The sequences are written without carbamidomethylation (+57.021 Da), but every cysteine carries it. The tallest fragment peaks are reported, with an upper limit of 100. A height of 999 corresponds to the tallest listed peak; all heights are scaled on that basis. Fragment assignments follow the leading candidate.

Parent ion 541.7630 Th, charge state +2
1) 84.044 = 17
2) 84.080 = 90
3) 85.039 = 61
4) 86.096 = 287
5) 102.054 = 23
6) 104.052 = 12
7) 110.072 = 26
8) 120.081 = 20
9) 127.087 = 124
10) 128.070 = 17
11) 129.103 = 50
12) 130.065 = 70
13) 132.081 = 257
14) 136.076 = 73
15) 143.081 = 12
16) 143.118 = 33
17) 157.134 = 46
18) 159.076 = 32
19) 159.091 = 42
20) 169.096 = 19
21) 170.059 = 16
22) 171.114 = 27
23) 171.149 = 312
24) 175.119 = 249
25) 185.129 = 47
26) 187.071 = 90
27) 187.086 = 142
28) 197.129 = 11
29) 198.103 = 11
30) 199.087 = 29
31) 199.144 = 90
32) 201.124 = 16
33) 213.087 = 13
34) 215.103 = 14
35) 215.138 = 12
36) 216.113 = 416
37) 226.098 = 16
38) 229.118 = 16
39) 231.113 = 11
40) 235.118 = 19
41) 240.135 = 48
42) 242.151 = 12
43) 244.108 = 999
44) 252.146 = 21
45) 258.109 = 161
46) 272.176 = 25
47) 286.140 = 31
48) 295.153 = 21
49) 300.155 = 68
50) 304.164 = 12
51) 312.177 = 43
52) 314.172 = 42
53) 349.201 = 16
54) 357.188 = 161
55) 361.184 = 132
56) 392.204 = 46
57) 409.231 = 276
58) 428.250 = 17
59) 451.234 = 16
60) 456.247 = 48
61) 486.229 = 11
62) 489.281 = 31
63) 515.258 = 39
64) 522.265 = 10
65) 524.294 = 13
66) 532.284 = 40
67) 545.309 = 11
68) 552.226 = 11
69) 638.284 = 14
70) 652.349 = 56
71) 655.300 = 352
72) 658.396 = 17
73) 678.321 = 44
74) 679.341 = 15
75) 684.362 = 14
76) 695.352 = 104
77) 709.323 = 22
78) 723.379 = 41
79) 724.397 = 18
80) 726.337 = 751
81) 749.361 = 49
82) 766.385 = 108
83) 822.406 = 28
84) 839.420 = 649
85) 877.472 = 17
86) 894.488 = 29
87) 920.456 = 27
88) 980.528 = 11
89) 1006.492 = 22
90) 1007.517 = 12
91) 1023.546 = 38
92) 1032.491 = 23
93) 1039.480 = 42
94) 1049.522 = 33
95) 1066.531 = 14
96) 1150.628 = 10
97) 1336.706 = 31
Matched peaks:
* 175.119 = y1+ +R
* 312.177 = y2+ +H
* 409.231 = y3+ +P
* 655.300 = y5+ +DM
* 726.337 = y6+ +A
* 839.420 = y7+ +L
* 244.108 = b2+ +GW
* 295.153 = y2-NH3+
* 392.204 = y3-NH3+
* 522.265 = y4-H2O+
* 226.098 = b2-H2O+
* 216.113 = a2+
* 157.134 = int LA-CO
* 159.076 = int AD-CO
* 185.129 = int LA
* 187.071 = int AD
* 235.118 = int PH
* 300.155 = int LAD
* 86.096 = immonium L/I
* 104.052 = immonium M
* 110.072 = immonium H
* 159.091 = immonium W
Putative peptide: GWLADMPHR, very strong, 99%
Formula: C48H71N15O12S
Theoretical neutral mass: 1081.5127 Da
Precursor error: -1.2 ppm
Bonds covered: 6 of 8
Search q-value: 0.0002
Stretches of unproven order: G1-W2, D5-M6

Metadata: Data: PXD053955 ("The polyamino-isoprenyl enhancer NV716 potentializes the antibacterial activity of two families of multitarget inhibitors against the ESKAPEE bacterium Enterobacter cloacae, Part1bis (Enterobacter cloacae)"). The sample material stems from Enterobacter cloacae. The sample: strain: ATCC 23355; material: cell lysate; extract: streptavidin enrichment of click-labelled proteins. Digestion was done with trypsin. The spectra were recorded on Q Exactive Plus. The software merged each recognised isotope cluster into one peak at charge 1.